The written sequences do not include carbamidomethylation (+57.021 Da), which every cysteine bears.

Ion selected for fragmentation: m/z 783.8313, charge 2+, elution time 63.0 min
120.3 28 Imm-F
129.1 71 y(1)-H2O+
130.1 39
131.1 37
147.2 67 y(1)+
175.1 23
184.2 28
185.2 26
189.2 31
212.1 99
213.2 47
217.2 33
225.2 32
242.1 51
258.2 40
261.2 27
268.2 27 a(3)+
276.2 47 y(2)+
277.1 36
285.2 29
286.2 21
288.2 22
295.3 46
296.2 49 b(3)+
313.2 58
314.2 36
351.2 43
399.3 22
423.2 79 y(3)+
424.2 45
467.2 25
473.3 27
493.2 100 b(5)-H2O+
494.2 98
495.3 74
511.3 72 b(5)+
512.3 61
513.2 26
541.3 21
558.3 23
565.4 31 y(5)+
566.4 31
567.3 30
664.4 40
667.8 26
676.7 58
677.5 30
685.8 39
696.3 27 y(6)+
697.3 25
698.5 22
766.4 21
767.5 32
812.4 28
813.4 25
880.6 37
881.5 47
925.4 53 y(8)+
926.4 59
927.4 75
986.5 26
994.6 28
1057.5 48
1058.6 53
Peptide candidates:
* [Gln->pyro-Glu]-QSPNTMNDMAAFEK	firm, 99%
Modified residues: cyclisation to pyroglutamate on the N-terminus | Chemical formula: C65H99N17O24S2 | Mass error: -0.6 ppm | Matched intensity: 24% | Bonds covered: 8 of 13 | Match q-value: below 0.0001 | Observed mass: 1565.648 Da | Residues the ladder does not order: Q1-P3, N4-T5, N7-D8

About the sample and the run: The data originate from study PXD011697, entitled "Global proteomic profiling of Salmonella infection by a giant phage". The sample was obtained from Salmonella phage SPN3US. Experimental condition: material: cells; medium: M9CA medium with glucose. Digestion enzyme: trypsin. The instrument used was Orbitrap Fusion Lumos. Fragment masses are of low resolution, good to about 0.5 m/z.